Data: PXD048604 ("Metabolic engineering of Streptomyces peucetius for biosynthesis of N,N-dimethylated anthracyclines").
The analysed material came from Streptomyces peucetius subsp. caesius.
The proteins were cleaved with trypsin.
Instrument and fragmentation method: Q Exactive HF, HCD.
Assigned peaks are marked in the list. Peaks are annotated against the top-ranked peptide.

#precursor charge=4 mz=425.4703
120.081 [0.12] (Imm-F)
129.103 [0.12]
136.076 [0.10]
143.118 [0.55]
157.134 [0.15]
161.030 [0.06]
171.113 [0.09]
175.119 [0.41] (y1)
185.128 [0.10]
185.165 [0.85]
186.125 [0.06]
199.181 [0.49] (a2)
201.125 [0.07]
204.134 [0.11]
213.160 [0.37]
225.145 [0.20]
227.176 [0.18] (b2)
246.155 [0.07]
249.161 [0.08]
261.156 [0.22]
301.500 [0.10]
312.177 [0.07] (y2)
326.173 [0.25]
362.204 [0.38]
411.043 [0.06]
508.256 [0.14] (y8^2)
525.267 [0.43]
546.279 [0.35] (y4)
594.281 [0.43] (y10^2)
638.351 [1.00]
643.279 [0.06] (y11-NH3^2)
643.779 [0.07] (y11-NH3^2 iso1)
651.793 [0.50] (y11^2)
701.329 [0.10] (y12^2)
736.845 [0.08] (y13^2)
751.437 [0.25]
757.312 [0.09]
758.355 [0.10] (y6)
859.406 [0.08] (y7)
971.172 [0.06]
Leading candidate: LLAVDGDRTPDSFHR [firm, 99%]
Mods: none
Mass error: +2.1 ppm
Backbone bonds with an ion: 10 of 14
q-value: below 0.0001
Protein match: Fumarate reductase/succinate dehydrogenase flavoprotein subunit (OGH68_33750, A0ABY6IG16)
Protein positions: 499-513
Protein's organism: Streptomyces peucetius
Precursor neutral mass: 1697.852 Da
Stretches of unproven order: G6-D7, P10-D11, S12-F13
Further peaks fit a co-eluting peptide: VLLYTGGK, charge 2, m/z 425.76; its peaks: y2 204.134, b2 213.160, y3 261.156, y4 362.204, y5 525.267, y6 638.351, y7 751.437